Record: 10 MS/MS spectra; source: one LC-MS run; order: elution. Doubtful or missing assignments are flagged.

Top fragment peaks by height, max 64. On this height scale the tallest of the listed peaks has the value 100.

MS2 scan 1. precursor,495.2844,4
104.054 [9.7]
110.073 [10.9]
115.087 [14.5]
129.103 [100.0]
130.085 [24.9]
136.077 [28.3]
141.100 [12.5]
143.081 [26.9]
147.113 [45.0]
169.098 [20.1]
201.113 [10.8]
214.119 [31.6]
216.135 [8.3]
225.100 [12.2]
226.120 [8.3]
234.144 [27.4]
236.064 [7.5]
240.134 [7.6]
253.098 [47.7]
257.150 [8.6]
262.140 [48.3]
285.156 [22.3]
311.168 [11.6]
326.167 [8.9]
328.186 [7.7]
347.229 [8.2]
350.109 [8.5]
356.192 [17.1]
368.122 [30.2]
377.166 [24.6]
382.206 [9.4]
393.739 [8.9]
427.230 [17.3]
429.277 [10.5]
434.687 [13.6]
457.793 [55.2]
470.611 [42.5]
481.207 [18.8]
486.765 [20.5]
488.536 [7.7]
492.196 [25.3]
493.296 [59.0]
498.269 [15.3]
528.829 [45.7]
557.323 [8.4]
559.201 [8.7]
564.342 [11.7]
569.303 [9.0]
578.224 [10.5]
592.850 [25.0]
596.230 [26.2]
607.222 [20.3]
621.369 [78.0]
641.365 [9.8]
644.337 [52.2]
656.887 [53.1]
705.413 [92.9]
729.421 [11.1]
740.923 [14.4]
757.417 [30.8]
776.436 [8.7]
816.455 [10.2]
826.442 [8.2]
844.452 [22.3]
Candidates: {"AAAAAAAADKPQAQKKAPAPK with an M+3 precursor": "90%"}
Formula: C86H147N27O26
Bond coverage: 8 of 20
Peaks accounted for:
* 147.113 = y1
* 143.081 = b2
* 214.119 = b3
* 285.156 = b4
* 356.192 = b5
* 427.230 = b6
* 498.269 = b7
* 569.303 = b8
* 129.103 = y1-H2O
* 130.085 = y1-NH3
* 115.087 = a2

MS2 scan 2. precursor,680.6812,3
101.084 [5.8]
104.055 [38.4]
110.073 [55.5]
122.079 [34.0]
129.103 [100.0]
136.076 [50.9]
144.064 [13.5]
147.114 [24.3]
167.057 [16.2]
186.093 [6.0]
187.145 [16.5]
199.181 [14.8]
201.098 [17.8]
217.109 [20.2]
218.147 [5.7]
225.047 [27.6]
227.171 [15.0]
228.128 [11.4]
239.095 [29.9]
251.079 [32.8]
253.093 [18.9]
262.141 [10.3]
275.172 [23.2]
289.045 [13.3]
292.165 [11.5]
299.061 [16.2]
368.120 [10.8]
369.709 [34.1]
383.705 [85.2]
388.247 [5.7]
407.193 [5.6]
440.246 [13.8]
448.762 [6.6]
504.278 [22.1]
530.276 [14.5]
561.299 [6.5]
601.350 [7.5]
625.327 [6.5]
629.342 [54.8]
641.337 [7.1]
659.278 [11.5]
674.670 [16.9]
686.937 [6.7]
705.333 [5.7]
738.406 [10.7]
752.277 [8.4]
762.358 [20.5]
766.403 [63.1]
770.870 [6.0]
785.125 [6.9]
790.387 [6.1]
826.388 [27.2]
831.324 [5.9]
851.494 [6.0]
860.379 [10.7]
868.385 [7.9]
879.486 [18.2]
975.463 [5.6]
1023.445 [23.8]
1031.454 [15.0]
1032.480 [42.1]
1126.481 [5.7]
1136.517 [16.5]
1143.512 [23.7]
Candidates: {"MREIVHIQGGQCGNQIGAK with an M+1 precursor": "99%"}
Formula: C84H143N29O26S2
Bond coverage: 14 of 18
Peaks accounted for:
* 147.114 = y1
* 218.147 = y2
* 275.172 = y3
* 790.387 = y8
* 975.463 = y10
* 1032.480 = y11
* 530.276 = b4
* 629.342 = b5
* 766.403 = b6
* 383.705 = b6++
* 879.486 = b7
* 440.246 = b7++
* 504.278 = b8++
* 561.299 = b10++
* 625.327 = b11++
* 705.333 = b13++
* 762.358 = b14++
* 826.388 = b15++
* 129.103 = y1-H2O
* 1143.512 = y12-NH3
* 601.350 = a5
* 738.406 = a6
* 851.494 = a7
* 674.670 = precursor-NH3+++
* 104.055 = imm M
* 110.073 = imm H

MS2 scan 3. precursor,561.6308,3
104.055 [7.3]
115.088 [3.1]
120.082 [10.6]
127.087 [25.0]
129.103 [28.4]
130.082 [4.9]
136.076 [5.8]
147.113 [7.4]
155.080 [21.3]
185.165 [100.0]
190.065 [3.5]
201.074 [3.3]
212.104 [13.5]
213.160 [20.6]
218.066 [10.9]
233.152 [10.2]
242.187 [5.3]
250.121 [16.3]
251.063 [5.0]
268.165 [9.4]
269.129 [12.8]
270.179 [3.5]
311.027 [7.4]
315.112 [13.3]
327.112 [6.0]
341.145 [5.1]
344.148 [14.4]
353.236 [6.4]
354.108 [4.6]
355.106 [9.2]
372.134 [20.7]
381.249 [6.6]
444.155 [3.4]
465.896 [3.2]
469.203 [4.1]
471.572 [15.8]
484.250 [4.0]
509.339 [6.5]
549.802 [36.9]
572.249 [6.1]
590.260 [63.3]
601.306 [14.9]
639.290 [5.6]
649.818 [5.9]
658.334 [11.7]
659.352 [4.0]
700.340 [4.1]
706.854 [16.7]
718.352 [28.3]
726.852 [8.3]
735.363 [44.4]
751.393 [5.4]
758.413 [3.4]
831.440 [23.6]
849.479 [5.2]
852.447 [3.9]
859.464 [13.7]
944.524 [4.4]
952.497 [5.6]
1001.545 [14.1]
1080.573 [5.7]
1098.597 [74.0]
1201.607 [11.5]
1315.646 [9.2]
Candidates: {"VIGPNCPGIIKPNECK with an M+1 precursor": "99%"}
Formula: C73H124N20O21S2
Bond coverage: 12 of 15
Peaks accounted for:
* 147.113 = y1
* 250.121 = y2
* 590.260 = y5
* 718.352 = y6
* 831.440 = y7
* 944.524 = y8
* 1001.545 = y9
* 1098.597 = y10
* 549.802 = y10++
* 1201.607 = y11
* 601.306 = y11++
* 1315.646 = y12
* 658.334 = y12++
* 706.854 = y13++
* 471.572 = y13+++
* 735.363 = y14++
* 213.160 = b2
* 270.179 = b3
* 129.103 = y1-H2O
* 572.249 = y5-H2O
* 700.340 = y6-H2O
* 649.818 = y12-NH3++
* 726.852 = y14-NH3++
* 185.165 = a2
* 242.187 = a3
* 127.087 = internal GP-CO
* 155.080 = internal GP
* 212.104 = internal PN
* 268.165 = internal IGP
* 315.112 = internal PNC
* 341.145 = internal PNE
* 372.134 = internal GPNC
* 381.249 = internal PGII
* 444.155 = internal PNEC

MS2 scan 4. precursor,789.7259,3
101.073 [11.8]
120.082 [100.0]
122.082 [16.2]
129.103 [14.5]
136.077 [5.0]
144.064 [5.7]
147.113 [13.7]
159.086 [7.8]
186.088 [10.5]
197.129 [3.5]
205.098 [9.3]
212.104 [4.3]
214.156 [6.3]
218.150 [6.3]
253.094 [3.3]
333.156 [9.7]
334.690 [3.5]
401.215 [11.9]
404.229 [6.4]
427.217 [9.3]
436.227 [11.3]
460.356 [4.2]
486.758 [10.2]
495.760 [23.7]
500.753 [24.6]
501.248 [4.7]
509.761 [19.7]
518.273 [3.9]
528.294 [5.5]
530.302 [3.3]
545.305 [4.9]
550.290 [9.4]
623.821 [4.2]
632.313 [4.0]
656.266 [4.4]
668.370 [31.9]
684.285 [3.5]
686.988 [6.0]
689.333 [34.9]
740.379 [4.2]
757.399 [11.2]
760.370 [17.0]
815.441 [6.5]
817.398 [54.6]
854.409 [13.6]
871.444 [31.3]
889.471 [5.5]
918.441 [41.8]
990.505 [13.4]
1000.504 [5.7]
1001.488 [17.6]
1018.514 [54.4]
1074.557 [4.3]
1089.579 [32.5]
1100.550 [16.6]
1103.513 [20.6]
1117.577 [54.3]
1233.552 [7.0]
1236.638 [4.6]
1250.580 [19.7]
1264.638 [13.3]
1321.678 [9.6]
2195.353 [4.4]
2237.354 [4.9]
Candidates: {"QLFRPDNFVFGQTGAGNNWAK": "99%"}
Formula: C108H155N31O30
Precursor error: +0.1 ppm
Bond coverage: 15 of 20
Specificity: one end was not made by the enzyme
Peaks accounted for:
* 147.113 = y1
* 218.150 = y2
* 404.229 = y3
* 518.273 = y4
* 632.313 = y5
* 689.333 = y6
* 760.370 = y7
* 817.398 = y8
* 918.441 = y9
* 1103.513 = y11
* 1250.580 = y12
* 757.399 = b6
* 871.444 = b7
* 436.227 = b7++
* 1018.514 = b8
* 509.761 = b8++
* 1117.577 = b9
* 1264.638 = b10
* 1321.678 = b11
* 129.103 = y1-H2O
* 501.248 = y4-NH3
* 1233.552 = y12-NH3
* 528.294 = b4-NH3
* 740.379 = b6-NH3
* 854.409 = b7-NH3
* 427.217 = b7-H2O++
* 1000.504 = b8-H2O
* 1001.488 = b8-NH3
* 500.753 = b8-H2O++
* 1100.550 = b9-NH3
* 550.290 = b9-H2O++
* 623.821 = b10-H2O++
* 101.073 = a1
* 214.156 = a2
* 1089.579 = a9
* 186.088 = internal GQ
* 205.098 = internal FG
* 333.156 = internal FGQ
* 120.082 = imm F

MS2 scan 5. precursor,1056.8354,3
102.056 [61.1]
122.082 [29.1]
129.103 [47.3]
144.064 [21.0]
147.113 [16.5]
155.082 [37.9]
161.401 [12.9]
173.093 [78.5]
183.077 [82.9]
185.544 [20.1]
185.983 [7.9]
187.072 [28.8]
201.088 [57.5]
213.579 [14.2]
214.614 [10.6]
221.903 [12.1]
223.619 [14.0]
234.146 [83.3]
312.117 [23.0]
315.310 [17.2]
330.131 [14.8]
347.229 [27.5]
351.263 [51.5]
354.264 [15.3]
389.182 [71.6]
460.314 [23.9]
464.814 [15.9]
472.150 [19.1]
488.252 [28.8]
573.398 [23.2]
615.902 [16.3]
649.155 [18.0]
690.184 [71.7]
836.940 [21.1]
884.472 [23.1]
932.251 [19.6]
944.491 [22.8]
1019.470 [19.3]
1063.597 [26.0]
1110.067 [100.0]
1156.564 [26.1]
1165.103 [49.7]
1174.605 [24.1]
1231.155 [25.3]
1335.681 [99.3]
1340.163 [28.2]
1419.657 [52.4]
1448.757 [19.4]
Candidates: {"EAEGCDCLQGFQITHSLGGGTGSGMGTLLISK with an M+1 precursor": "50%", "EAEGCDCLQ[+0.9840]GFQITHSLGGGTGSGMGTLLISK": "35%"}
Peaks accounted for (first sequence):
* 147.113 = y1
* 234.146 = y2
* 347.229 = y3
* 460.314 = y4
* 573.398 = y5
* 1335.681 = y15
* 836.940 = y18++
* 201.088 = b2
* 330.131 = b3
* 129.103 = y1-H2O
* 1165.103 = y24-H2O++
* 183.077 = b2-H2O
* 312.117 = b3-H2O
* 472.150 = b5-H2O
* 690.184 = b7-H2O
* 102.056 = a1
* 173.093 = a2
* 187.072 = internal EG

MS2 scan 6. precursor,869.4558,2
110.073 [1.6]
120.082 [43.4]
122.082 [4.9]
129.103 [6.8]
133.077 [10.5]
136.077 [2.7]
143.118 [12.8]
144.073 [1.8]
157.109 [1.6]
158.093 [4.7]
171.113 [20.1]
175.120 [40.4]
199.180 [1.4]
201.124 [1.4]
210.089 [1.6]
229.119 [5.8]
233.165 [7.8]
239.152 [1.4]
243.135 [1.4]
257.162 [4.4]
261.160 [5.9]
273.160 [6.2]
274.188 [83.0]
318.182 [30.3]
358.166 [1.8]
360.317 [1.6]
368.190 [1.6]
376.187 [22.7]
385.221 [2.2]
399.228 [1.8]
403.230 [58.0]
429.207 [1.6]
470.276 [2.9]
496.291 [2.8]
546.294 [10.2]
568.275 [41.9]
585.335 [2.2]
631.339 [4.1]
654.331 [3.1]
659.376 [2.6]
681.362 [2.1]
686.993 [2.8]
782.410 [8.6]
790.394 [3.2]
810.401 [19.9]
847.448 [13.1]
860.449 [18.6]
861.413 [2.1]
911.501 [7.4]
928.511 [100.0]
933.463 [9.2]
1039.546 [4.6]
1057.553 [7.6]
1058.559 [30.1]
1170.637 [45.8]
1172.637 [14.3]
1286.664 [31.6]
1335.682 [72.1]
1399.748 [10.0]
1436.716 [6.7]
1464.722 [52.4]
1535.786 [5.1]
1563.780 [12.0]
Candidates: {"AVFLDLEPTVIDEVR, carrying a sodium ion in place of a proton (+21.982 Da) at an undetermined site": "90%"}
Peaks accounted for:
* 175.120 = y1
* 274.188 = y2
* 403.230 = y3
* 631.339 = y5
* 928.511 = y8
* 1057.553 = y9
* 1170.637 = y10
* 654.331 = y11++
* 171.113 = b2
* 318.182 = b3
* 568.275 = b5
* 681.362 = b6
* 810.401 = b7
* 1335.682 = b12
* 1464.722 = b13
* 1563.780 = b14
* 157.109 = y1-H2O
* 158.093 = y1-NH3
* 257.162 = y2-NH3
* 385.221 = y3-H2O
* 1039.546 = y9-H2O
* 143.118 = a2
* 782.410 = a7
* 860.449 = precursor-H2O++
* 201.124 = internal TV
* 229.119 = internal ID
* 233.165 = internal FL-CO
* 243.135 = internal LE
* 261.160 = internal FL
* 120.082 = imm F

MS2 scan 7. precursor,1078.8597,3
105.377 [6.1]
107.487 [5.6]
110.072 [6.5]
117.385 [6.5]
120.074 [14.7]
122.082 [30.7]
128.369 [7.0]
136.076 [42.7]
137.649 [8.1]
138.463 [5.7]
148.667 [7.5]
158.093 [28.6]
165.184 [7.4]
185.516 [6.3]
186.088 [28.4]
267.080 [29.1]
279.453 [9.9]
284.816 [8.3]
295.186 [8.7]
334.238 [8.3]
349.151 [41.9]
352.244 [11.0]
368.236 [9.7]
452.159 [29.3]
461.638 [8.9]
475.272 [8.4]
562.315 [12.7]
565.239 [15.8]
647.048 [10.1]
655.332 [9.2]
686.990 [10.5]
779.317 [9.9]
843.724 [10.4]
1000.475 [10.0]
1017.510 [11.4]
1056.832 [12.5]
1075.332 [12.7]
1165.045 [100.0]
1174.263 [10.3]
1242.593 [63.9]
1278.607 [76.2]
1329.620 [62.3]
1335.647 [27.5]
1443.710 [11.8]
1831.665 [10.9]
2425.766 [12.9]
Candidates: {"NAYCLLNLGDFITTDHISPAGSISENSPAGR with an M+1 precursor": "90%"}
Formula: C139H217N39O48S
Bond coverage: 9 of 30
Peaks accounted for:
* 1017.510 = y10
* 1242.593 = y13
* 1329.620 = y14
* 1165.045 = y23++
* 1278.607 = y25++
* 186.088 = b2
* 349.151 = b3
* 452.159 = b4
* 565.239 = b5
* 1000.475 = y10-NH3
* 158.093 = a2
* 267.080 = internal YC
* 110.072 = imm H
* 136.076 = imm Y

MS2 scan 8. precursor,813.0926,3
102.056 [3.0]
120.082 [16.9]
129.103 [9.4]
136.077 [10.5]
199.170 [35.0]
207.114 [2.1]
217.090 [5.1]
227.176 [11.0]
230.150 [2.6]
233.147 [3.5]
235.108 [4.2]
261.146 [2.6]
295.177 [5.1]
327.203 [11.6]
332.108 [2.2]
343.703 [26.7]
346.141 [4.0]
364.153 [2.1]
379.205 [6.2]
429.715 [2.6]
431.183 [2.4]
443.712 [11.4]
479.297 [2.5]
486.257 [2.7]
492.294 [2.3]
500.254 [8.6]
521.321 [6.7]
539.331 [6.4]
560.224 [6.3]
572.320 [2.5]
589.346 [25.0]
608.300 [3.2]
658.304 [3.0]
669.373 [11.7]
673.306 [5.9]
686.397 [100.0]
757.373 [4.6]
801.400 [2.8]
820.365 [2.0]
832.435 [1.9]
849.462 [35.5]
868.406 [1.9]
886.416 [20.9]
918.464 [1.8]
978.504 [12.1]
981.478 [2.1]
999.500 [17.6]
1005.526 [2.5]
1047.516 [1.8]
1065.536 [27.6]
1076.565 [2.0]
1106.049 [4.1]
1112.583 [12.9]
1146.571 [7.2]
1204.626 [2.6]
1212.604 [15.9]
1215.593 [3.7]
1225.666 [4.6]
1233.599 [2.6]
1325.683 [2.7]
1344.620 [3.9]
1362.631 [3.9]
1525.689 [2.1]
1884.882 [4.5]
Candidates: {"LIPTKPMCVEIFSEYPPLGRF": "99%"}
Formula: C115H177N25O29S2
Precursor error: -1.1 ppm
Bond coverage: 11 of 20
Specificity: one end was not made by the enzyme
Peaks accounted for:
* 379.205 = y3
* 492.294 = y4
* 589.346 = y5
* 295.177 = y5++
* 686.397 = y6
* 343.703 = y6++
* 849.462 = y7
* 978.504 = y8
* 1065.536 = y9
* 1212.604 = y10
* 1325.683 = y11
* 1884.882 = y16
* 1106.049 = y19++
* 227.176 = b2
* 1112.583 = b10
* 1225.666 = b11
* 572.320 = y5-NH3
* 669.373 = y6-NH3
* 832.435 = y7-NH3
* 1047.516 = y9-H2O
* 207.114 = internal FS-CO
* 230.150 = internal TK
* 235.108 = internal FS
* 327.203 = internal PTK
* 332.108 = internal PMC
* 346.141 = internal FSE-H2O
* 364.153 = internal FSE
* 521.321 = internal PPLGR
* 560.224 = internal PMCVE
* 658.304 = internal PTKPMC
* 673.306 = internal PMCVEI
* 102.056 = imm E
* 120.082 = imm F
* 136.077 = imm Y

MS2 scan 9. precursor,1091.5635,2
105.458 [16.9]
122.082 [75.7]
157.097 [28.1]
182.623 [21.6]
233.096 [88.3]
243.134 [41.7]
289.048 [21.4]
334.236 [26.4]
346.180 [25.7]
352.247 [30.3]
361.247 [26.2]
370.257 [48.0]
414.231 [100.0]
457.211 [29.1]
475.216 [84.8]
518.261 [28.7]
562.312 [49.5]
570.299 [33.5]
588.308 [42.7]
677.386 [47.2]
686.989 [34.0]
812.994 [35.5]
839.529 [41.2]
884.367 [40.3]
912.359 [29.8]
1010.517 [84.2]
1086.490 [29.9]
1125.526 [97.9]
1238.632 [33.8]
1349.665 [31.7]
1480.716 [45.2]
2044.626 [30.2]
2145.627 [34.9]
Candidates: {"TMLELLNQLDGFESTQTIK with an M+1 precursor": "99%"}
Formula: C95H157N23O33S
Bond coverage: 9 of 18
Peaks accounted for:
* 361.247 = y3
* 677.386 = y6
* 1010.517 = y9
* 1238.632 = y11
* 1480.716 = y13
* 233.096 = b2
* 346.180 = b3
* 475.216 = b4
* 588.308 = b5
* 1349.665 = y12-NH3
* 457.211 = b4-H2O
* 570.299 = b5-H2O
* 243.134 = internal LE

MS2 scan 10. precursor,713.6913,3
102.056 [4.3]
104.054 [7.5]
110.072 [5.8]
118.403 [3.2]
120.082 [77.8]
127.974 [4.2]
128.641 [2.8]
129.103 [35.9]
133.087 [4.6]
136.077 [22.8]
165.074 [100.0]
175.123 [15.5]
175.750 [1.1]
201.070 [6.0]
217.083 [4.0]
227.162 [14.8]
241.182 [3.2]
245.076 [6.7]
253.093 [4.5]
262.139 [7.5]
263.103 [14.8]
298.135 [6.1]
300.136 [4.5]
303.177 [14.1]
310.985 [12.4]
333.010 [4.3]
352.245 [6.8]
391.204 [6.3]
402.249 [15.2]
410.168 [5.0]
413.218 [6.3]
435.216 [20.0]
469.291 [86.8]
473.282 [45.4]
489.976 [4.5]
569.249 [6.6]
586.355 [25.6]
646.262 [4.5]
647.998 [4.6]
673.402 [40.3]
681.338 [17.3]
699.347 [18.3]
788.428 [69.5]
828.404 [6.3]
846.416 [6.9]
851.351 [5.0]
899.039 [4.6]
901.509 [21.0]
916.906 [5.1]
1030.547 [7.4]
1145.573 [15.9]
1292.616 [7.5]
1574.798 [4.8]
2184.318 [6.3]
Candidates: {"QASPCVLFFDELDSIAVQR with an M+1 precursor": "99%"}
Formula: C95H148N24O30S
Bond coverage: 10 of 18
Peaks accounted for:
* 303.177 = y2
* 402.249 = y3
* 473.282 = y4
* 673.402 = y6
* 788.428 = y7
* 901.509 = y8
* 1030.547 = y9
* 1145.573 = y10
* 699.347 = b7
* 846.416 = b8
* 681.338 = b7-H2O
* 828.404 = b8-H2O
* 201.070 = internal PC
* 217.083 = internal DE-CO
* 245.076 = internal DE
* 263.103 = internal FD
* 300.136 = internal PCV
* 410.168 = internal FFD
* 413.218 = internal PCVL
* 102.056 = imm E
* 120.082 = imm F

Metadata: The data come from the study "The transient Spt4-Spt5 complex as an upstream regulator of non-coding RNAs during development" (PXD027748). Origin (species): Paramecium tetraurelia. Anti-FLAG M2 agarose immunoprecipitation from whole-cell lysates, glycine or 3xFLAG peptide elution; TCEP reduction, MMTS blocking, trypsin digestion; nanoACQUITY RP-18 nano-LC, 160 min ACN gradient, Q Exactive data-dependent MS/MS. The sample: material: whole-cell extract; time: beginning of sexual cycle (meiosis); medium: WGP medium, then starved; extract: anti-FLAG immunoprecipitate. Cleavage enzyme: trypsin. Which instrument? Q Exactive.